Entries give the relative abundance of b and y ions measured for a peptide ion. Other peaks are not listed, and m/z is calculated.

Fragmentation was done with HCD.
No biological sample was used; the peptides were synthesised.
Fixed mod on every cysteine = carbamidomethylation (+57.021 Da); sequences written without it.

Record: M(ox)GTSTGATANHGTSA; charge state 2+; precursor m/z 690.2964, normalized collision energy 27
mz=177.087 rel=9 label=y2,
mz=205.064 rel=100 label=b2,
mz=306.112 rel=53 label=b3,
mz=329.151 rel=3 label=y7^2,
mz=335.156 rel=1 label=y4,
mz=393.144 rel=11 label=b4,
mz=472.215 rel=13 label=y5,
mz=494.192 rel=9 label=b5,
mz=523.222 rel=3 label=b11^2,
mz=537.744 rel=3 label=y12^2,
mz=551.213 rel=4 label=b6,
mz=551.733 rel=3 label=b12^2,
mz=586.258 rel=20 label=y6,
mz=588.268 rel=7 label=y13^2,
mz=602.257 rel=20 label=b13^2,
mz=622.250 rel=7 label=b7,
mz=645.773 rel=14 label=b14^2,
mz=657.295 rel=22 label=y7,
mz=723.298 rel=4 label=b8,
mz=758.343 rel=43 label=y8,
mz=794.335 rel=3 label=b9,
mz=829.380 rel=18 label=y9,
mz=886.401 rel=88 label=y10,
mz=908.378 rel=3 label=b10,
mz=987.449 rel=46 label=y11,
mz=1045.437 rel=4 label=b11,
mz=1074.481 rel=74 label=y12,
mz=1102.458 rel=1 label=b12,
mz=1175.529 rel=17 label=y13,
mz=1232.550 rel=9 label=y14

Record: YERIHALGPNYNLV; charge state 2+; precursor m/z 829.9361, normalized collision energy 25
mz=449.214 rel=5 label=b3,
mz=562.298 rel=10 label=b4,
mz=576.301 rel=10 label=b10^2,
mz=657.833 rel=17 label=b11^2,
mz=699.357 rel=17 label=b5,
mz=714.855 rel=93 label=b12^2,
mz=719.372 rel=7 label=y6,
mz=770.394 rel=15 label=b6,
mz=771.397 rel=100 label=b13^2,
mz=776.394 rel=17 label=y7,
mz=883.478 rel=39 label=b7,
mz=940.500 rel=10 label=b8,
mz=960.515 rel=5 label=y9,
mz=1097.574 rel=5 label=y10,
mz=1151.596 rel=5 label=b10,
mz=1314.659 rel=5 label=b11

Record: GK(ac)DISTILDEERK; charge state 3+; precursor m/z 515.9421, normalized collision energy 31
mz=147.113 rel=3 label=y1,
mz=228.134 rel=38 label=b2,
mz=272.142 rel=1 label=b5^2,
mz=281.153 rel=2 label=y4^2,
mz=303.214 rel=9 label=y2,
mz=338.667 rel=5 label=y5^2,
mz=343.161 rel=29 label=b3,
mz=395.209 rel=18 label=y6^2,
mz=432.257 rel=11 label=y3,
mz=451.751 rel=10 label=y7^2,
mz=456.245 rel=4 label=b4,
mz=493.264 rel=5 label=b9^2,
mz=502.275 rel=16 label=y8^2,
mz=543.277 rel=5 label=b5,
mz=545.791 rel=58 label=y9^2,
mz=561.299 rel=25 label=y4,
mz=602.333 rel=26 label=y10^2,
mz=644.325 rel=7 label=b6,
mz=659.846 rel=96 label=y11^2,
mz=676.326 rel=76 label=y5,
mz=757.409 rel=1 label=b7,
mz=789.410 rel=100 label=y6,
mz=902.494 rel=28 label=y7,
mz=1003.542 rel=16 label=y8,
mz=1090.574 rel=37 label=y9

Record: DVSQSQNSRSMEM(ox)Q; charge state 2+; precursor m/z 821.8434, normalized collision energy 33
mz=147.076 rel=78 label=y1,
mz=215.103 rel=100 label=b2,
mz=294.112 rel=83 label=y2,
mz=302.135 rel=22 label=b3,
mz=423.154 rel=11 label=y3,
mz=430.193 rel=12 label=b4,
mz=517.225 rel=15 label=b5,
mz=545.250 rel=5 label=b10^2,
mz=554.195 rel=4 label=y4,
mz=607.250 rel=3 label=y10^2,
mz=641.227 rel=5 label=y5,
mz=645.284 rel=3 label=b6,
mz=671.280 rel=2 label=y11^2,
mz=675.291 rel=2 label=b12^2,
mz=714.796 rel=3 label=y12^2,
mz=759.327 rel=1 label=b7,
mz=797.328 rel=15 label=y6,
mz=846.359 rel=1 label=b8,
mz=884.360 rel=30 label=y7,
mz=998.403 rel=38 label=y8,
mz=1002.460 rel=14 label=b9,
mz=1089.492 rel=7 label=b10,
mz=1126.462 rel=25 label=y9,
mz=1213.494 rel=54 label=y10,
mz=1220.532 rel=15 label=b11,
mz=1341.552 rel=4 label=y11,
mz=1349.575 rel=21 label=b12,
mz=1428.584 rel=5 label=y12

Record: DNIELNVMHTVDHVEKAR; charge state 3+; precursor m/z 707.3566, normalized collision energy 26
mz=230.077 rel=72 label=b2,
mz=343.161 rel=22 label=b3,
mz=370.214 rel=11 label=y6^2,
mz=472.204 rel=17 label=b4,
mz=596.315 rel=11 label=y10^2,
mz=661.835 rel=22 label=y11^2,
mz=711.370 rel=17 label=y12^2,
mz=739.421 rel=6 label=y6,
mz=768.391 rel=50 label=y13^2,
mz=824.933 rel=61 label=y14^2,
mz=889.454 rel=100 label=y15^2,
mz=945.996 rel=28 label=y16^2

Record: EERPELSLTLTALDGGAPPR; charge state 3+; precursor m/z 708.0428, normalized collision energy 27
mz=175.119 rel=12 label=y1,
mz=272.172 rel=5 label=y2,
mz=369.224 rel=93 label=y3,
mz=415.194 rel=3 label=b3,
mz=421.206 rel=4 label=b7^2,
mz=427.230 rel=6 label=y9^2,
mz=440.262 rel=10 label=y4,
mz=477.754 rel=5 label=y10^2,
mz=497.283 rel=21 label=y5,
mz=528.272 rel=24 label=b9^2,
mz=554.305 rel=73 label=y6,
mz=584.820 rel=8 label=y12^2,
mz=635.338 rel=26 label=b11^2,
mz=669.331 rel=100 label=y7,
mz=670.856 rel=9 label=b12^2,
mz=727.398 rel=6 label=b13^2,
mz=754.373 rel=8 label=b6,
mz=782.416 rel=57 label=y8,
mz=784.912 rel=4 label=b14^2,
mz=841.405 rel=11 label=b7,
mz=841.933 rel=3 label=b16^2,
mz=853.453 rel=36 label=y9,
mz=854.467 rel=12 label=y17^2,
mz=877.452 rel=7 label=b17^2,
mz=954.500 rel=66 label=y10,
mz=1055.537 rel=27 label=b9,
mz=1067.584 rel=7 label=y11,
mz=1168.632 rel=17 label=y12,
mz=1269.668 rel=5 label=b11,
mz=1340.706 rel=9 label=b12

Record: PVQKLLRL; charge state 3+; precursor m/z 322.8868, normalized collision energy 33
mz=132.102 rel=1 label=y1,
mz=197.128 rel=14 label=b2,
mz=288.203 rel=63 label=y2,
mz=321.737 rel=2 label=y5^2,
mz=325.187 rel=12 label=b3,
mz=401.287 rel=100 label=y3,
mz=418.279 rel=1 label=b7^2,
mz=453.282 rel=2 label=b4,
mz=514.371 rel=61 label=y4,
mz=642.466 rel=39 label=y5,
mz=770.525 rel=11 label=y6

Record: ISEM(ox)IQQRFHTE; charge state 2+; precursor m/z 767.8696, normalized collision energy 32
mz=148.060 rel=15 label=y1,
mz=201.123 rel=30 label=b2,
mz=249.108 rel=40 label=y2,
mz=330.166 rel=27 label=b3,
mz=386.167 rel=40 label=y3,
mz=477.201 rel=49 label=b4,
mz=501.755 rel=9 label=b8^2,
mz=529.773 rel=13 label=y8^2,
mz=533.235 rel=10 label=y4,
mz=575.290 rel=5 label=b9^2,
mz=590.285 rel=11 label=b5,
mz=603.290 rel=33 label=y9^2,
mz=643.819 rel=45 label=b10^2,
mz=667.812 rel=21 label=y10^2,
mz=689.337 rel=42 label=y5,
mz=694.343 rel=23 label=b11^2,
mz=711.328 rel=48 label=y11^2,
mz=817.395 rel=56 label=y6,
mz=945.454 rel=100 label=y7,
mz=1002.504 rel=16 label=b8,
mz=1058.538 rel=64 label=y8,
mz=1149.572 rel=33 label=b9,
mz=1205.573 rel=12 label=y9,
mz=1286.631 rel=7 label=b10,
mz=1421.648 rel=9 label=y11

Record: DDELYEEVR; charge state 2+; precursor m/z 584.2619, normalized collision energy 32
mz=175.119 rel=15 label=y1,
mz=231.061 rel=51 label=b2,
mz=274.187 rel=19 label=y2,
mz=348.172 rel=3 label=y5^2,
mz=360.104 rel=50 label=b3,
mz=403.230 rel=12 label=y3,
mz=473.188 rel=5 label=b4,
mz=532.273 rel=38 label=y4,
mz=695.336 rel=100 label=y5,
mz=808.420 rel=41 label=y6,
mz=937.463 rel=13 label=y7

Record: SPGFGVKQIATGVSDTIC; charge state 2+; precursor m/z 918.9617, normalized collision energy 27
mz=179.048 rel=91 label=y1,
mz=185.092 rel=6 label=b2,
mz=242.114 rel=9 label=b3,
mz=292.133 rel=84 label=y2,
mz=389.182 rel=13 label=b4,
mz=393.180 rel=19 label=y3,
mz=446.203 rel=6 label=b5,
mz=508.207 rel=10 label=y4,
mz=543.801 rel=1 label=b11^2,
mz=545.272 rel=29 label=b6,
mz=572.311 rel=16 label=b12^2,
mz=595.239 rel=25 label=y5,
mz=621.846 rel=39 label=b13^2,
mz=665.362 rel=17 label=b14^2,
mz=673.367 rel=10 label=b7,
mz=694.308 rel=3 label=y6,
mz=722.875 rel=43 label=b15^2,
mz=773.399 rel=100 label=b16^2,
mz=801.425 rel=14 label=b8,
mz=829.941 rel=17 label=b17^2,
mz=852.377 rel=16 label=y8,
mz=875.446 rel=4 label=y17^2,
mz=914.509 rel=43 label=b9,
mz=923.414 rel=12 label=y9,
mz=985.547 rel=42 label=b10,
mz=1036.498 rel=3 label=y10,
mz=1086.594 rel=28 label=b11,
mz=1143.616 rel=13 label=b12,
mz=1242.684 rel=52 label=b13,
mz=1292.651 rel=7 label=y12,
mz=1329.716 rel=13 label=b14,
mz=1444.743 rel=13 label=b15,
mz=1448.741 rel=6 label=y14,
mz=1545.791 rel=19 label=b16,
mz=1652.831 rel=1 label=y16,
mz=1658.875 rel=7 label=b17